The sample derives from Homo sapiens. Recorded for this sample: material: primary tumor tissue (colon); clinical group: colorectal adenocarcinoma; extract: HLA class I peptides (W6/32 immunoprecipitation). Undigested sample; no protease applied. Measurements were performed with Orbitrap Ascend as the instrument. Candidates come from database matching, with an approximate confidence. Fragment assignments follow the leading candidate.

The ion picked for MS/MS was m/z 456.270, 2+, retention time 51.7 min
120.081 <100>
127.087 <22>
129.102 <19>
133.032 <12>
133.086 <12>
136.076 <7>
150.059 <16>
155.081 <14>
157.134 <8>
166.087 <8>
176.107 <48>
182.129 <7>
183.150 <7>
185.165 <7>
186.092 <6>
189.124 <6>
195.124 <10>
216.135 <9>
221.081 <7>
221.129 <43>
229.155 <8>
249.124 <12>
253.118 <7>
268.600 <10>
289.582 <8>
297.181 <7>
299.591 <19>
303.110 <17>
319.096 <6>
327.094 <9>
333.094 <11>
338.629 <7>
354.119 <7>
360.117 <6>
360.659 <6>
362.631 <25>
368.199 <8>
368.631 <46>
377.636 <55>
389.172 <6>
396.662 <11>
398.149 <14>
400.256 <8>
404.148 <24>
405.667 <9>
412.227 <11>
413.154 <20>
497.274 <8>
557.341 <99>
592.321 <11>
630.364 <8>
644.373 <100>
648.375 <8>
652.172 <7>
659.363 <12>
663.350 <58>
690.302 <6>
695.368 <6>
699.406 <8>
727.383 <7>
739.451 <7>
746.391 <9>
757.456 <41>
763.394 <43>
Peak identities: 557.341 is y5, 644.373 is y6, 757.456 is y7, 155.081 is b2, 739.451 is y7-H2O, 127.087 is a2
Top hit: GPLSPARTL
Confidence: fairly confident, 90%
PTMs: none; Molecular formula: C40H70N12O12; Calculated mass: 910.5236 Da; Intensity explained: 24%; Cleavages seen: 3 of 8; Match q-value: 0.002